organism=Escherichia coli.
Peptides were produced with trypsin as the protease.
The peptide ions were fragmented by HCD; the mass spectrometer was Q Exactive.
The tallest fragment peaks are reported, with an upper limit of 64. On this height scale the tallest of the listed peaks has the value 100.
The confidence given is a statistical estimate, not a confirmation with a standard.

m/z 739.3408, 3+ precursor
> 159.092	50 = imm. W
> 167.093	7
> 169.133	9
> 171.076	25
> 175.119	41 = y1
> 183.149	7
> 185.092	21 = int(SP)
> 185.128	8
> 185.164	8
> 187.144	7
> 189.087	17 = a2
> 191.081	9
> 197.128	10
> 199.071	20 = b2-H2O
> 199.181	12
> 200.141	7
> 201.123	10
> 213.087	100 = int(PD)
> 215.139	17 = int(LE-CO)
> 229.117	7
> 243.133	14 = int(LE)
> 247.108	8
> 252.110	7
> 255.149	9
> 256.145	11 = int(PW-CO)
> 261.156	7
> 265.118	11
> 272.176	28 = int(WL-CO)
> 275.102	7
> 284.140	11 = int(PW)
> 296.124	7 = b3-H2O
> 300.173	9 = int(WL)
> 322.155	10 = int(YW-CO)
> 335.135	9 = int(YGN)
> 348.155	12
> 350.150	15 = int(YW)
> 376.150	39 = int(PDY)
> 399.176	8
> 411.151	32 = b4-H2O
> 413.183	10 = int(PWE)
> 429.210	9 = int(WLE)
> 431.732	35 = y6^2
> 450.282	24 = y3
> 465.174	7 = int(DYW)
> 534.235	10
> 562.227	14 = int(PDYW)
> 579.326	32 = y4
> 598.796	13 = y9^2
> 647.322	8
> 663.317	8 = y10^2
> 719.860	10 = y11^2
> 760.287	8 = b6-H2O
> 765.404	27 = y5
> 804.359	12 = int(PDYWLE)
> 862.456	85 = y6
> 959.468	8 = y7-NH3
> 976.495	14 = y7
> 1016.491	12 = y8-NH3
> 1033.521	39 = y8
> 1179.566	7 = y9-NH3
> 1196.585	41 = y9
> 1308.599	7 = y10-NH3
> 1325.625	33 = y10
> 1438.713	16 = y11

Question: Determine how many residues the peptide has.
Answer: 17 residues in total.

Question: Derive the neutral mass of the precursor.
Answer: It is 2215.001 Da, since (m/z − 1.00728) × 3 gives that value.

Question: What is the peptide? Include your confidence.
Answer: ESPDYWLEYGNPWEFKR (confident, 99%)

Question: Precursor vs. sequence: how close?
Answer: Calculated m/z: 739.3410; error: -0.2 ppm.

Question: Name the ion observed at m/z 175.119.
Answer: m/z 175.119, ion y1, the last residue (R), charge 1+.